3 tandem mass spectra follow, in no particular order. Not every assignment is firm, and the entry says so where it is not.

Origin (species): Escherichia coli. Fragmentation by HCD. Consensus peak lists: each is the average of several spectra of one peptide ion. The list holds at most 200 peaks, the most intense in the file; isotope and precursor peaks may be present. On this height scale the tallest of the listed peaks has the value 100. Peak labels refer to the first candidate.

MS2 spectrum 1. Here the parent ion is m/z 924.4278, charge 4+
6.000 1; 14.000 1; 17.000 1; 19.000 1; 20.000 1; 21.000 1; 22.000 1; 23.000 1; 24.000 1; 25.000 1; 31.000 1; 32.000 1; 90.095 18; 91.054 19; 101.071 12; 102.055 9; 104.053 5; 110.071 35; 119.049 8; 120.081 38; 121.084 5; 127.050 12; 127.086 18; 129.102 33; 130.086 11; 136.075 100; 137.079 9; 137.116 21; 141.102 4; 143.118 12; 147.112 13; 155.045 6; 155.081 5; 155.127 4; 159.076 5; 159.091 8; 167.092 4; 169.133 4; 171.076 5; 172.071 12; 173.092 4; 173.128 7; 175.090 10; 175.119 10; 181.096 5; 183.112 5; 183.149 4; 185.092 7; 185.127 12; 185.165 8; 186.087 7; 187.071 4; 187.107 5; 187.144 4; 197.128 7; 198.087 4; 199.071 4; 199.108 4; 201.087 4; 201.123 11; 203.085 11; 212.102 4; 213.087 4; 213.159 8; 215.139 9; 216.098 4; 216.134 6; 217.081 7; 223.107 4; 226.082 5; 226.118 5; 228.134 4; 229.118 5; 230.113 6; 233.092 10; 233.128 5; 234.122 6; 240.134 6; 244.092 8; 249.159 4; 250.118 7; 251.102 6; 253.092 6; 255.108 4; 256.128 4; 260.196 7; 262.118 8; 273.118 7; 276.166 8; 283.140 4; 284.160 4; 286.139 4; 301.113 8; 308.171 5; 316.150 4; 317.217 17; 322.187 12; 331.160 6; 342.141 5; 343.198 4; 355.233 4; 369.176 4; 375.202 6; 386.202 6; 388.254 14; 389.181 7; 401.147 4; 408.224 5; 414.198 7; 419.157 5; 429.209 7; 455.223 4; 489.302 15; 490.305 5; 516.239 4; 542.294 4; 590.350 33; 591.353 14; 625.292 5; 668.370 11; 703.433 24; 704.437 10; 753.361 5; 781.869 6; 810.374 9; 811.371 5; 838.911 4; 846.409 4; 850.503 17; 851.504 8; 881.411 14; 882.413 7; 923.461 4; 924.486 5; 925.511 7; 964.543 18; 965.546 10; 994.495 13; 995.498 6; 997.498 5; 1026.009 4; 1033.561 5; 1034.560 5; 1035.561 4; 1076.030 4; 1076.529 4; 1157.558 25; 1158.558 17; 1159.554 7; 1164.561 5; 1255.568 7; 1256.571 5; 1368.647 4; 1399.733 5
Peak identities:
immonium E	102.055
immonium H	110.071
immonium F	120.081
immonium F isotope	121.084
y1-H2O	129.102
y1-NH3	130.086
immonium Y	136.075
immonium Y isotope	137.079
y1	147.112
b2-NH3	155.045
b2	172.071
int(GAG)	186.087
int(TAG-H2O)	212.102
int(TAG)	230.113
int(N[Deamidated]GA)	244.092
b3-H2O	255.108
y2	260.196
b3	273.118
int(N[Deamidated]GAG)	301.113
y3	317.217
int(SKN[Deamidated])	331.160
b4-H2O	342.141
int(TAGL)	343.198
int(NFI)	375.202
y4	388.254
int(GIEN)	414.198
b5-H2O	455.223
y5	489.302
y5 isotope	490.305
y6	590.350
y6 isotope	591.353
y7	703.433
y7 isotope	704.437
y8	850.503
y8 isotope	851.504
y9	964.543
y9 isotope	965.546
Candidate: GNTSLYDHNNNTSDYSKN[Deamidated]GAGIENYNFITTAGLK [about even] or GNTSLYDHNNN[Deamidated]TSDYSKNGAGIENYNFITTAGLK [less likely] or GNTSLYDHNN[Deamidated]NTSDYSKNGAGIENYNFITTAGLK [less likely] or GNTSLYDHN[Deamidated]NNTSDYSKNGAGIENYNFITTAGLK [less likely]

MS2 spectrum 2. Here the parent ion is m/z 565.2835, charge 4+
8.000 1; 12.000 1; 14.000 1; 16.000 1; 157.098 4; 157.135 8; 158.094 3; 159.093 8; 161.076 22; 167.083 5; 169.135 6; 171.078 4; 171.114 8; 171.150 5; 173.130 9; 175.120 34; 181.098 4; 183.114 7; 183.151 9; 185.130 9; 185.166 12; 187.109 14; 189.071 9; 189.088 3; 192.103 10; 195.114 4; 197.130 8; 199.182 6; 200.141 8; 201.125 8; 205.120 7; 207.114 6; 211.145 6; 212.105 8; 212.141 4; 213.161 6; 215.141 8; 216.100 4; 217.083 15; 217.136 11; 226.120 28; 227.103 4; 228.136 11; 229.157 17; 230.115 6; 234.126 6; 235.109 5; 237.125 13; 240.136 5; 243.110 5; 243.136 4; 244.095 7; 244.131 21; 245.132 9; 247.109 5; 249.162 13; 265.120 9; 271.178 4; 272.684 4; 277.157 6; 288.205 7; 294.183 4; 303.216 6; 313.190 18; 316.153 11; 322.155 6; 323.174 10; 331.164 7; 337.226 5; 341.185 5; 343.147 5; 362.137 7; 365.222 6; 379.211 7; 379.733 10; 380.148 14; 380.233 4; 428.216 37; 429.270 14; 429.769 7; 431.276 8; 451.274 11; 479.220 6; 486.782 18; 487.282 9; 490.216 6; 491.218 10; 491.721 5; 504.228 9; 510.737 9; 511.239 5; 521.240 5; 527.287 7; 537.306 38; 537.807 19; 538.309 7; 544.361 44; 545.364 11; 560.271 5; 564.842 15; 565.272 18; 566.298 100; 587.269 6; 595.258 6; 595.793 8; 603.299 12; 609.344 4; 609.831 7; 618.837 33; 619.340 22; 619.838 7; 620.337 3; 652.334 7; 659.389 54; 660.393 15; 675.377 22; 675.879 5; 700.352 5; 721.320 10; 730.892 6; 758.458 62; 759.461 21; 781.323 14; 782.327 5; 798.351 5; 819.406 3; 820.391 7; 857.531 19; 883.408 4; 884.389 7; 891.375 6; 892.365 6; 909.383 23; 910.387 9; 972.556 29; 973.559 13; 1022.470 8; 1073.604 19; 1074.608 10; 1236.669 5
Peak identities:
y1-NH3	158.094
a2	161.076
y1	175.120
b2	189.071
int(TD-CO)	189.088
int(YA-CO)	207.114
int(DQ-CO)	216.100
int(TD)	217.083
int(YA)	235.109
int(YT-CO)	237.125
int(DQ)	244.095
int(DK)	244.131
int(DK) isotope	245.132
int(YT-H2O)	247.109
int(LY-CO)	249.162
int(YT)	265.120
y4++	272.684
int(LY)	277.157
y2	303.216
int(TDV)	316.153
int(YTD-H2O)	362.137
y6++	379.733
int(YTD)	380.148
y6++ isotope	380.233
int(ADQL)	428.216
y7++	429.270
y7++ isotope	429.769
y3	431.276
int(YTDV)	479.220
y8++	486.782
y8++ isotope	487.282
y9++	537.306
y9++ isotope	537.807
y9++ 2nd isotope	538.309
y4	544.361
y4 isotope	545.364
b5	595.258
y10-H2O++	609.831
y10++	618.837
y10++ isotope	619.340
y10++ 2nd isotope	619.838
y10++ 3rd isotope	620.337
y5	659.389
y5 isotope	660.393
y11++	675.377
y11++ isotope	675.879
y12-NH3++	730.892
y6	758.458
y6 isotope	759.461
b7	781.323
b7 isotope	782.327
y7	857.531
b8-H2O	891.375
b8-NH3	892.365
b8	909.383
b8 isotope	910.387
y8	972.556
y8 isotope	973.559
b9	1022.470
y9	1073.604
y9 isotope	1074.608
y10	1236.669
Candidate: GMDKYADQLYTDVVDLQKR [almost certain]

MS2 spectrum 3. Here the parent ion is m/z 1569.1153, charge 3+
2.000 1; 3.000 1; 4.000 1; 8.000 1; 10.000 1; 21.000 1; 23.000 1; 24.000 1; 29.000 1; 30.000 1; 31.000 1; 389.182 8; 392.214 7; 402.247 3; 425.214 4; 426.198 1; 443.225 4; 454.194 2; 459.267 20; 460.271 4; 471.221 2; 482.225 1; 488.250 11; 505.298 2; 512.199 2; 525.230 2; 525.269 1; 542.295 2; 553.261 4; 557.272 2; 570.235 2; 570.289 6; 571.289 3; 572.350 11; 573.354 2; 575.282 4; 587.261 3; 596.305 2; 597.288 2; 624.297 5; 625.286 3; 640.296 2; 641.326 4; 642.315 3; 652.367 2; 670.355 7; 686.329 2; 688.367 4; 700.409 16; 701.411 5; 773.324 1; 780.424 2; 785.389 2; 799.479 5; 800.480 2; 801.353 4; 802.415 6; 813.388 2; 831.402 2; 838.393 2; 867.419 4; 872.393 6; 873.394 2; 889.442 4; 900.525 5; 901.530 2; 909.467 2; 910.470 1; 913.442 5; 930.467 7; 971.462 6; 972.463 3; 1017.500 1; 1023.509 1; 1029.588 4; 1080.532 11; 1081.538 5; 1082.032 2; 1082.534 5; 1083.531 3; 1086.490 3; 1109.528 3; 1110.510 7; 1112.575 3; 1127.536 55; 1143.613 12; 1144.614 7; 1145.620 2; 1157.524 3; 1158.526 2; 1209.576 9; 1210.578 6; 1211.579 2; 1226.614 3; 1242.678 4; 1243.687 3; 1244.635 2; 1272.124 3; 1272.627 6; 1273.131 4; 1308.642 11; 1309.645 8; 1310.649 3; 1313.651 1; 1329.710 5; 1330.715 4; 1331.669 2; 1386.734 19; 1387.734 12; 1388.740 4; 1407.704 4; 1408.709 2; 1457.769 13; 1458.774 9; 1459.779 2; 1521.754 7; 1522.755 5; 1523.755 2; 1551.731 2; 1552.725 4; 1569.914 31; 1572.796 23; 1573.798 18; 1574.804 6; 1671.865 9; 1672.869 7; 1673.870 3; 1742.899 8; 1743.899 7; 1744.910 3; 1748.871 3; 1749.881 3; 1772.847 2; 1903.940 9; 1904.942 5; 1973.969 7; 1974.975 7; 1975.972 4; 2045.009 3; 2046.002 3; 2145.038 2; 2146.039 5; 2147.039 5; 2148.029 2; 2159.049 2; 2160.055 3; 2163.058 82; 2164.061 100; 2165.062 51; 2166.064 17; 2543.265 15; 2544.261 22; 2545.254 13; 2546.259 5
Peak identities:
y4	392.214
y5	505.298
y6	652.367
y7	780.424
y8	909.467
y8 isotope	910.470
y9	1023.509
y10	1080.532
y10 isotope	1081.538
y10 2nd isotope	1082.534
y10 3rd isotope	1083.531
y11	1209.576
y11 isotope	1210.578
y11 2nd isotope	1211.579
y12	1308.642
y12 isotope	1309.645
y12 2nd isotope	1310.649
y13	1407.704
y13 isotope	1408.709
y14	1521.754
y14 isotope	1522.755
y14 2nd isotope	1523.755
b32++	1748.871
y20-H2O	2146.039
y20-H2O isotope	2147.039
y20-H2O 2nd isotope	2148.029
Candidate: GSLINSQWVVSAAHC[Carbamidomethyl]YKSGIQVRLGEDN[Deamidated]INVVEGNEQFISASK [about even] or GSLIN[Deamidated]SQWVVSAAHC[Carbamidomethyl]YKSGIQVRLGEDNINVVEGNEQFISASK [less likely] or GSLINSQWVVSAAHC[Carbamidomethyl]YKSGIQVRLGEDNIN[Deamidated]VVEGNEQFISASK [less likely]